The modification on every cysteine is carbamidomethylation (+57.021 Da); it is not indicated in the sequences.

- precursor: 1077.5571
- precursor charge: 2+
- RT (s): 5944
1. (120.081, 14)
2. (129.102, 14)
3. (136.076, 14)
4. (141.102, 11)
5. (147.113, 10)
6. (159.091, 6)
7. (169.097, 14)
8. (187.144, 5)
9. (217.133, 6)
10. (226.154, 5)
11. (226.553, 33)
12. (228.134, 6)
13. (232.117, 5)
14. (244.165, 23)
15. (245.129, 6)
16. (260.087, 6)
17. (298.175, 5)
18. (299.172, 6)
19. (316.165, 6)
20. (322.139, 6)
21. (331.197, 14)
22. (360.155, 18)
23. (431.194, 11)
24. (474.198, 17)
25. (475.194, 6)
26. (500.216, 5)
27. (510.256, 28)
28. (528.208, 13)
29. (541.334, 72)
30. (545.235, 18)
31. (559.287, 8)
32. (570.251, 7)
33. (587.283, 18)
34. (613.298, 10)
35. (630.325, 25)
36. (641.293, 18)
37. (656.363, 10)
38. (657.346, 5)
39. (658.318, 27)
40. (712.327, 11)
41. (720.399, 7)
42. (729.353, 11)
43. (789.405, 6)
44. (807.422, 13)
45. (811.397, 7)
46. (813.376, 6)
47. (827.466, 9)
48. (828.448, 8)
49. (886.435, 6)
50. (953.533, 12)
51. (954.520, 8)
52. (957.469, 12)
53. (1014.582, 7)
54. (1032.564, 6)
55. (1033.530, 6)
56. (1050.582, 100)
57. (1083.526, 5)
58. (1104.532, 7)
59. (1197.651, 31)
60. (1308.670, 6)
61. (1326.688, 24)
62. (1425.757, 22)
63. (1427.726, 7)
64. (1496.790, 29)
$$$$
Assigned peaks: [(147.113, "y1"), (244.165, "y2"), (331.197, "y3"), (541.334, "y5"), (656.363, "y6"), (953.533, "y9"), (1050.582, "y10"), (1197.651, "y11"), (1326.688, "y12"), (1425.757, "y13"), (1496.790, "y14"), (169.097, "b2"), (316.165, "b3"), (431.194, "b4"), (545.235, "b5"), (658.318, "b6"), (729.353, "b7"), (957.469, "b9"), (1104.532, "b10"), (129.102, "y1-H2O"), (226.154, "y2-H2O"), (1032.564, "y10-H2O"), (1308.670, "y12-H2O"), (1033.530, "y19-NH3²⁺"), (528.208, "b5-NH3"), (641.293, "b6-NH3"), (712.327, "b7-NH3"), (811.397, "b8-NH3"), (141.102, "a2"), (630.325, "a6"), (217.133, "internal PF-CO"), (228.134, "internal NI"), (245.129, "internal PF"), (298.175, "internal PSI"), (299.172, "internal NIA"), (360.155, "internal PFD"), (474.198, "internal PFDN"), (510.256, "internal PPSID"), (587.283, "internal PFDNI"), (120.081, "imm. F")]
Proposed sequence: APFDNIAVEFPPSIDPLSPK
Match confidence: 0.99
Formula: C101H152N22O30; Theoretical neutral mass: 2153.1045 Da; Precursor error: -2.2 ppm; Share of listed intensity explained: 78%; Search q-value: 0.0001; Organism: Fervidobacterium pennivorans; Order not fixed by the main ion series: A1-P2, P12-I14, P16-L17

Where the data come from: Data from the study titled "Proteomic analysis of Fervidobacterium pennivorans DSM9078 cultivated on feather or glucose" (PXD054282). In terms of species, the sample is from Fervidobacterium pennivorans DSM 9078. Sample conditions: strain: DSM 9078; genome: CP003260. Proteolytic enzyme: trypsin. MS instrument: Orbitrap Exploris 480.